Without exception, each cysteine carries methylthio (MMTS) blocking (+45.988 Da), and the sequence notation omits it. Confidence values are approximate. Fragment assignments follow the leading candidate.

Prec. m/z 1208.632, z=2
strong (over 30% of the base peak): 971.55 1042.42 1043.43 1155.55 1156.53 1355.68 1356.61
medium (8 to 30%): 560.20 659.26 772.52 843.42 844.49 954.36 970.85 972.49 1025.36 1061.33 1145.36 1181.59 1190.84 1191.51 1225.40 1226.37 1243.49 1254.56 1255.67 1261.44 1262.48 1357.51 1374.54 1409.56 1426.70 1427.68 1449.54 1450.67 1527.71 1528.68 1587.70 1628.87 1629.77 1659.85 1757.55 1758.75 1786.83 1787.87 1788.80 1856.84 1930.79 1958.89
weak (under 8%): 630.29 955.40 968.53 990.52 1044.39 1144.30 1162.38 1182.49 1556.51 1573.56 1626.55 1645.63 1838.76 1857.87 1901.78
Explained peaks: 560.20 y5, 659.26 y6 +V, 772.52 y7 +I, 843.42 y8 +A, 971.55 y9 +Q, 1042.42 y10 +A, 1155.55 y11 +L, 1254.56 y12 +V, 1355.68 y13 +T, 1426.70 y14 +A, 1527.71 y15 +T, 1628.87 y16 +T, 1786.83 y18 +GT, 1901.78 y19 +D, 1958.89 y20 +G, 630.29 b7, 990.52 b11, 1061.33 b12 +A, 1162.38 b13 +T, 1261.44 b14 +V, 1374.54 b15 +L, 1573.56 b17 +AQ, 1757.55 b19 +AI, 1856.84 b20 +V, 954.36 y9-NH3, 1025.36 y10-NH3, 1144.30 b13-H2O, 1243.49 b14-H2O, 1427.68 b16-H2O, 1556.51 b17-NH3, 1626.55 b18-H2O, 1838.76 b20-H2O, 844.49 y8 isotope, 955.40 y9-NH3 isotope, 972.49 y9 isotope, 1156.53 y11 isotope, 1255.67 y12 isotope, 1262.48 b14 isotope, 1356.61 y13 isotope, 1528.68 y15 isotope, 1629.77 y16 isotope, 1787.87 y18 isotope, 1857.87 b20 isotope
Peptide candidates:
  TADVAGDGTTTATVLAQAIVNEGIK (very high)
Mods: none
Chemical formula: C102H174N28O39
Matched intensity: 73%
Backbone bonds with an ion: 15 of 24
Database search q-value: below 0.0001
Protein match: Chaperonin GroEL (A0A7S5LJV6)
Position in protein: 81-105
Observed mass: 2415.249 Da

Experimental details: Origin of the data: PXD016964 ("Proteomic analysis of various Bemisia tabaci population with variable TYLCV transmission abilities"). The sample was obtained from Bemisia tabaci. Adults ground in liquid nitrogen, TCA-acetone precipitation, urea solubilisation, DTT reduction, MMTS blocking, trypsin digestion, SPE desalting; nanoLC C18 on LTQ Orbitrap Velos, top-10 DDA, triplicate injections with blanks. The protease here was trypsin. Measurements were performed with LTQ Orbitrap Velos as the instrument. The fragment scans are low resolution (about ±0.5 m/z).